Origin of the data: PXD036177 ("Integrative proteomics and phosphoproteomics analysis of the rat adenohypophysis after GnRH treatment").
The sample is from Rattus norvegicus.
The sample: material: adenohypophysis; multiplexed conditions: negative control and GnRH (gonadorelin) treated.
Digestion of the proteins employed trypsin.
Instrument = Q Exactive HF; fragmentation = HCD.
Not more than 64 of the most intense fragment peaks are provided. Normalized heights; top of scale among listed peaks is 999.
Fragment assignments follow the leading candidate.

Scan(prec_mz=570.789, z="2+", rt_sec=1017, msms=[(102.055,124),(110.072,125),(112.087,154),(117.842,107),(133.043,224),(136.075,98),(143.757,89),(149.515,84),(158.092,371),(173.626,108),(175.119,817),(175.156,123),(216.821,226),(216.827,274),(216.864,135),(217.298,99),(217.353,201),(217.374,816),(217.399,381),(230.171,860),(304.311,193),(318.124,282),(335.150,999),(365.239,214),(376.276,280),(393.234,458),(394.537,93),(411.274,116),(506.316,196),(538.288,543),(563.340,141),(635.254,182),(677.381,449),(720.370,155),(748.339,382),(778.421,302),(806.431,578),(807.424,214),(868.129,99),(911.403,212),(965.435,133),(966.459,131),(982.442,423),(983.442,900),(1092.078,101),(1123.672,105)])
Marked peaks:
m/z 102.055: immonium E
m/z 112.087: immonium R-NH3
m/z 133.043: immonium C(cam)
m/z 136.075: immonium Y
m/z 158.092: y1-NH3
m/z 175.119: y1
m/z 230.171: intact tag
m/z 318.124: y2-NH3
m/z 335.150: y2
m/z 365.239: a1
m/z 393.234: b1
m/z 506.316: b2
m/z 563.340: b3
m/z 635.254: y5
m/z 677.381: b4
m/z 748.339: y6
m/z 806.431: b5
m/z 966.459: b6
Ranked matches:
* [TMT6plex]-YIGNEC[Carbamidomethyl]R, probability 99%
Modified residues: a TMT 6/10/11-plex tag on the N-terminus and carbamidomethylation on C6
Intensity explained: 50%
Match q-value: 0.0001
Measured neutral mass: 1139.563 Da
Order taken from the database: none